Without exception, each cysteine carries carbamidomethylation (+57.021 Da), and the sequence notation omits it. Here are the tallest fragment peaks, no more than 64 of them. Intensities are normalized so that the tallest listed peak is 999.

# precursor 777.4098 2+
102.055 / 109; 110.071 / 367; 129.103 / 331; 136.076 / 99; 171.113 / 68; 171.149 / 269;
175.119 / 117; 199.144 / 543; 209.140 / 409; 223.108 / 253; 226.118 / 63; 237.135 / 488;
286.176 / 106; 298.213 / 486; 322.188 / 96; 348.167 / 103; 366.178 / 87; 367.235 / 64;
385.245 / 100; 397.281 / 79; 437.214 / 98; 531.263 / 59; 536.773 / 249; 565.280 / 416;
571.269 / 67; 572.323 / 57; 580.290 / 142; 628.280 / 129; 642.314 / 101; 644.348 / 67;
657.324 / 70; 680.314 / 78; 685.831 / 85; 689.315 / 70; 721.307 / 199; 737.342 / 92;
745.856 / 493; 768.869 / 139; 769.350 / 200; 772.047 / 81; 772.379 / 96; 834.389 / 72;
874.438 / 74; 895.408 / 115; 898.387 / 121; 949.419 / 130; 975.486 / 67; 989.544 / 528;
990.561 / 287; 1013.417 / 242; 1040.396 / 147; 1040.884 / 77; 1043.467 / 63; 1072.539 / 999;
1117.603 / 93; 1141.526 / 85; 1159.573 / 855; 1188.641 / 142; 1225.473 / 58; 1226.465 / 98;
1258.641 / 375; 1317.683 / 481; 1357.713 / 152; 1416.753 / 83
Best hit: HVEAQPAVITADRF
Match probability: 99%
Mods: none; Error: +3.4 ppm; Precursor neutral mass: 1552.805 Da; Order not fixed by the main ion series: P6-A11, R13-F14
Fragment ions: {"imm(E)": 102.055, "imm(H)": 110.071, "a2+": 209.140, "b2+": 237.135, "internal ITA": 286.176, "y2+": 322.188, "b3-H2O+": 348.167, "b3+": 366.178, "internal AVIT": 385.245, "b4+": 437.214, "b5+": 565.280, "y9+": 989.544, "b11+": 1117.603, "y11+": 1188.641, "y12+": 1317.683, "y13+": 1416.753}
Probable second peptide in the scan: IGENKDAM[+15.9949]DGWFR, charge 2, m/z 777.85; its peaks: b2+ 171.113, y1+ 175.119, b6+ 657.324, y5+ 680.314, y7+ 898.387, y8+ 1013.417

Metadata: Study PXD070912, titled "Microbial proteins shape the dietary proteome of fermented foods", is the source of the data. Digestion was done with trypsin. Acquired on Orbitrap Exploris 480 with HCD.